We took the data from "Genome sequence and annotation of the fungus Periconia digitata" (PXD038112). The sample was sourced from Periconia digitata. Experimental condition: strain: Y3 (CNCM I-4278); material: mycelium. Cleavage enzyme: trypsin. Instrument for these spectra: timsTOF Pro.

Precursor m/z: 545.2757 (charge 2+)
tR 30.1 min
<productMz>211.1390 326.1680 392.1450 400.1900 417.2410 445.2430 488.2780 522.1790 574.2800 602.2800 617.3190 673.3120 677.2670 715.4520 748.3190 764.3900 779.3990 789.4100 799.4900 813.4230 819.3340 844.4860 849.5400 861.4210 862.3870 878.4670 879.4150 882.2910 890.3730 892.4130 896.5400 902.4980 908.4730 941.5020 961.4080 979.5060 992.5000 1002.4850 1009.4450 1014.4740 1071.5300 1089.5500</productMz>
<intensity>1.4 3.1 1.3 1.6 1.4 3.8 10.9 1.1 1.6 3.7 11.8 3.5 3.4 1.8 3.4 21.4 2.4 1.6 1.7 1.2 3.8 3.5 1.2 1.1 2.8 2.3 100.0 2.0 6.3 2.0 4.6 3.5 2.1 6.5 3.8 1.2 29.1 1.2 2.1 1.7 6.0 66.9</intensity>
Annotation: y3 417.2410, y4 488.2780, y5 617.3190, y6 764.3900, y7 879.4150, y8 992.5000, b2 211.1390, b3 326.1680, b5 602.2800, b6 673.3120, y7-17 862.3870, a5 574.2800, parent 1089.5500
Candidate: PIDFEALER
Probability: 90%
Could also be: none
Modified residues: none
Formula: C49H76N12O16
Theoretical neutral mass: 1088.5502 Da
Neutral mass: 1088.537 Da